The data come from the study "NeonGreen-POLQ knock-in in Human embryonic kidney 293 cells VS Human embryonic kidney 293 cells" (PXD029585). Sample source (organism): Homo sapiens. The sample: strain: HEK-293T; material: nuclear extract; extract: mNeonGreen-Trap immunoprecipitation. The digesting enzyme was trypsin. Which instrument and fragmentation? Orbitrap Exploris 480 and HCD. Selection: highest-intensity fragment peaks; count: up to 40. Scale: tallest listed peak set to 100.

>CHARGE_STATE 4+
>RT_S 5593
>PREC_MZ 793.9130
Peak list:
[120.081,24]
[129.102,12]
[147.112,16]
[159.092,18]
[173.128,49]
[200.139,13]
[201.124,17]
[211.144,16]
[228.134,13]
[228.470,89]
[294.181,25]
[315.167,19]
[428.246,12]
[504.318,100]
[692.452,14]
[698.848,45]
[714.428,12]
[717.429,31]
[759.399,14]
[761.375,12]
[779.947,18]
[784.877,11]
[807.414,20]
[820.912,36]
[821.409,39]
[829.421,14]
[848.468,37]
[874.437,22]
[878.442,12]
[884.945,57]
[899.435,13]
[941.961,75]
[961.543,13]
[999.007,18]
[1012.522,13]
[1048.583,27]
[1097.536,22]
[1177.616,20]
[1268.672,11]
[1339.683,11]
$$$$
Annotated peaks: 120.081 immonium F; 129.102 y1-18; 147.112 y1; 173.128 a2; 200.139 int IN-28; 201.124 b2; 211.144 int PL; 228.134 int IN; 294.181 y2; 315.167 b3; 428.246 b4; 504.318 y4; 698.848 b12^2; 717.429 y6; 820.912 b14^2; 821.409 b14^2+i; 848.468 y7; 884.945 b15^2; 941.961 b16^2; 961.543 y8; 1048.583 y9; 1097.536 b19-18^2; 1177.616 y10; 1339.683 b11
Proposed sequence: SINIVEHRENFGPFQNLESLMNVPLFK (0.99)
Modifications: none | Elemental formula: C144H222N38O41S | Intensity explained: 70% | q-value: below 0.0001 | Source protein: Transcription elongation factor, mitochondrial (TEFM, Q96QE5) | Position in protein: 96-122 | Protein's organism: Homo sapiens | Measured neutral mass: 3171.623 Da | Stretches of unproven order: S1-I2, V5-F11, P13-F14, N22-V23, P24-L25